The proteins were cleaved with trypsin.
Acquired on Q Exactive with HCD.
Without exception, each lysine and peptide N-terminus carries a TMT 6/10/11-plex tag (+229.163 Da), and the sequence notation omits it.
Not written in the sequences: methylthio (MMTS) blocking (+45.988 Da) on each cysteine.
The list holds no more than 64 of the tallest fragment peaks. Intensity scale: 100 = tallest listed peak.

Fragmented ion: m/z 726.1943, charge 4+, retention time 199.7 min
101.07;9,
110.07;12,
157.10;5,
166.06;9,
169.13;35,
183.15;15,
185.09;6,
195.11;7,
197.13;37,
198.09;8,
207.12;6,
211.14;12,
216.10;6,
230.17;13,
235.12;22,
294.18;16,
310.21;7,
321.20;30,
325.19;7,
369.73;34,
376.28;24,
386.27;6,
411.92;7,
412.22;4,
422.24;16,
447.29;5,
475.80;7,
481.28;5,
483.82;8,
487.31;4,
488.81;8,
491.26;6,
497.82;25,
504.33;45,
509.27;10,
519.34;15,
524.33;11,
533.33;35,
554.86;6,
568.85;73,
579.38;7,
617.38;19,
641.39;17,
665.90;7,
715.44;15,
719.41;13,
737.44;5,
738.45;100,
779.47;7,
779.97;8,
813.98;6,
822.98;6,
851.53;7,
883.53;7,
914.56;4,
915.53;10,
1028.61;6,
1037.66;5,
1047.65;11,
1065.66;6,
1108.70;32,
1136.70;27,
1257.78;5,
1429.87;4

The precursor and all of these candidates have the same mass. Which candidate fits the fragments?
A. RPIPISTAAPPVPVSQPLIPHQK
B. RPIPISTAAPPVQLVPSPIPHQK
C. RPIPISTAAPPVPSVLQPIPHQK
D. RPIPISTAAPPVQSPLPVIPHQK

Select D (RPIPISTAAPPVQSPLPVIPHQK).

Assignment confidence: high, 99%
Identified fragments: 376.28 [y1], 504.33 [y2], 641.39 [y3], 321.20 [y3^2], 738.45 [y4], 369.73 [y4^2], 851.53 [y5], 475.80 [y6^2], 1047.65 [y7], 524.33 [y7^2], 1257.78 [y9], 883.53 [y14^2], 386.27 [b1], 447.29 [b6^2], 497.82 [b7^2], 1065.66 [b8], 533.33 [b8^2], 1136.70 [b9], 568.85 [b9^2], 617.38 [b10^2], 665.90 [b11^2], 1429.87 [b12], 715.44 [b12^2], 779.47 [b13^2], 822.98 [b14^2], 487.31 [y2-NH3], 579.38 [b3-NH3], 488.81 [b7-H2O^2], 813.98 [b14-H2O^2], 1037.66 [a8], 1108.70 [a9], 157.10 [int. SP-CO], 169.13 [int. PV-CO], 183.15 [int. PI-CO], 185.09 [int. SP], 195.11 [int. PP], 197.13 [int. PV], 198.09 [int. QS-H2O], 207.12 [int. PH-CO], 211.14 [int. PI], 216.10 [int. QS], 235.12 [int. PH], 294.18 [int. PPV], 310.21 [int. LPV], 325.19 [int. PVQ], 412.22 [int. PVQS], 422.24 [int. PPVQ], 509.27 [int. PPVQS], 101.07 [Imm-Q], 110.07 [Imm-H], 230.17 [intact tag], 779.97 [b13^2 iso1]